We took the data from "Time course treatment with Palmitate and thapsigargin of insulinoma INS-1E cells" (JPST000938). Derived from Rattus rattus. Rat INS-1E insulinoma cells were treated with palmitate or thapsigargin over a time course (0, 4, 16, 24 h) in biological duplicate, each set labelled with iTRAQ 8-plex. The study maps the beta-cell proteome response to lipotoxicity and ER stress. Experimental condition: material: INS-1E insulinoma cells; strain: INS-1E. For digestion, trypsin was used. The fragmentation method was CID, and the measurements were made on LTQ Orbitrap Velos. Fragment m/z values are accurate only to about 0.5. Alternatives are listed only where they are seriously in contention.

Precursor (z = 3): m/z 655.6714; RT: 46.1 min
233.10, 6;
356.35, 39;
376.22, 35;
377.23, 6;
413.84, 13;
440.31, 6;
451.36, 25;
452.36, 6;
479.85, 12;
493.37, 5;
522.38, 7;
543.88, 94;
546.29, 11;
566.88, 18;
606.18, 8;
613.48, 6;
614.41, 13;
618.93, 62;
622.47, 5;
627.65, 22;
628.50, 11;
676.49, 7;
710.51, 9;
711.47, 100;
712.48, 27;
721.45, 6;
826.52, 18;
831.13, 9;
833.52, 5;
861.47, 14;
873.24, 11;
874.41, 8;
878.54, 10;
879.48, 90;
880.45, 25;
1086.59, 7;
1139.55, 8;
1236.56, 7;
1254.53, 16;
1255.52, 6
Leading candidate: [iTRAQ8plex]-ATEDGTPYDPYK[iTRAQ8plex]
Match confidence: very strong
Modifications: an iTRAQ 8-plex tag on the N-terminus and an iTRAQ 8-plex tag on K12; Mass error: -3.3 ppm; Matched intensity: 84%; Bond coverage: 7 of 11; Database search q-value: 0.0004; Protein: Oxysterol-binding protein (Osbp, D4A9D8); Residues: 755-766; Precursor neutral mass: 1963.992 Da; Stretches of unproven order: T2-D4, G5-T6, P7-Y8
Identified fragments:
233.10, 6 ?;
356.35, 39 y3^2+;
376.22, 35 b1;
377.23, 6 b1 iso1;
413.84, 13 y4^2+;
440.31, 6 b6^2+;
451.36, 25 y1;
452.36, 6 y1 iso1;
479.85, 12 b7-H2O^2+;
493.37, 5 ?;
522.38, 7 ?;
543.88, 94 y6^2+;
546.29, 11 ?;
566.88, 18 ?;
606.18, 8 ?;
613.48, 6 ?;
614.41, 13 y2;
618.93, 62 b9-H2O^2+;
622.47, 5 ?;
627.65, 22 b9^2+;
628.50, 11 ?;
676.49, 7 b10^2+;
710.51, 9 ?;
711.47, 100 y3;
712.48, 27 y3 iso1;
721.45, 6 b4;
826.52, 18 y4;
831.13, 9 ?;
833.52, 5 ?;
861.47, 14 b6-H2O;
873.24, 11 ?;
874.41, 8 ?;
878.54, 10 ?;
879.48, 90 b6;
880.45, 25 b6 iso1;
1086.59, 7 y6;
1139.55, 8 b8;
1236.56, 7 b9-H2O;
1254.53, 16 b9;
1255.52, 6 b9 iso1